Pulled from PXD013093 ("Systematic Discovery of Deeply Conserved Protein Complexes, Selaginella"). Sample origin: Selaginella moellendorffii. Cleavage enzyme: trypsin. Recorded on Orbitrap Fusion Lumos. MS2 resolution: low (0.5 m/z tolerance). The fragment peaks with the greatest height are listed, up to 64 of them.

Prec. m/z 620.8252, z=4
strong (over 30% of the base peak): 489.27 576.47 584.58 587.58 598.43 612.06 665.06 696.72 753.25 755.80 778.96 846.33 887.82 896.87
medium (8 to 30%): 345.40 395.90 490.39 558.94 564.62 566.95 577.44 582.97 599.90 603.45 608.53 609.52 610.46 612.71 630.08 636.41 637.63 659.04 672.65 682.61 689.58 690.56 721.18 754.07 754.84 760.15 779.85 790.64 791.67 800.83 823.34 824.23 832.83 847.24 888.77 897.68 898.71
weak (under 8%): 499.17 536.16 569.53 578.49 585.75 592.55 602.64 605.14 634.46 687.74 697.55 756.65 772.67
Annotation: 489.27: y5+ | 576.47: y6+ | 689.58: y7+ | 790.64: y8+ | 603.45: b11++ | 696.72: b13++ | 753.25: b14++ | 846.33: b15++ | 896.87: b16++ | 598.43: b16+++ | 665.06: b18+++ | 778.96: b22+++ | 772.67: y8-H2O+ | 490.39: y5+ 13C | 577.44: y6+ 13C | 690.56: y7+ 13C | 791.67: y8+ 13C
Proposed sequence: VVSLHGDRPDESVLWTLSADVGK (99%)
Precursor mass error: +0.4 ppm; Matched intensity: 45%; Backbone bonds with an ion: 8 of 22